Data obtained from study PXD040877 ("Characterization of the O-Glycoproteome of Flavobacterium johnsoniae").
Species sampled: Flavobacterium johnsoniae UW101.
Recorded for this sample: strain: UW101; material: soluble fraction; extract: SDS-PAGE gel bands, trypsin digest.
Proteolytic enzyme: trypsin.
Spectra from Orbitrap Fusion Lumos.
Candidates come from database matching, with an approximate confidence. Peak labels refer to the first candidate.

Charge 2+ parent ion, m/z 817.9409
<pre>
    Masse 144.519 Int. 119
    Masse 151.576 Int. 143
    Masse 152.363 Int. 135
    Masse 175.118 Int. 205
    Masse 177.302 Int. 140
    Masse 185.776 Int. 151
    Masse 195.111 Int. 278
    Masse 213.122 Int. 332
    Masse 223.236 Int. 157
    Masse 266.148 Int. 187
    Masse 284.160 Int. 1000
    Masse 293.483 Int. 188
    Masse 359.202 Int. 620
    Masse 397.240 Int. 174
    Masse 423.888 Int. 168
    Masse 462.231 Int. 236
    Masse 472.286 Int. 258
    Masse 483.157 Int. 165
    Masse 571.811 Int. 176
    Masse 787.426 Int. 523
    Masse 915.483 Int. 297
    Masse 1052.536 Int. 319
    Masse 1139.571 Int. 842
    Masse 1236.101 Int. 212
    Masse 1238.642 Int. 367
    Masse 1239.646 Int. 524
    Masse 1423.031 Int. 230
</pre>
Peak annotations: 175.118 = y_1, 359.202 = y_3, 472.286 = y_4, 787.426 = y_7, 915.483 = y_8, 1052.536 = y_9, 1139.571 = y_10, 1238.642 = y_11, 213.122 = b_2, 284.160 = b_3, 397.240 = b_4, 195.111 = b_2-H2O, 266.148 = b_3-H2O, 1239.646 = y_11 13C
Call: (ac)-LGAIVSHQSEVIPSR
Estimated confidence: highly likely, 85%
Other candidates: none of these [less likely, 15%]
Modifications: acetylation on the N-terminus; Calculated mass: 1633.8788 Da; Bond coverage: 10 of 14; From protein: Pyridoxine/pyridoxamine 5'-phosphate oxidase (pdxH, A5FB76); Location: 134-148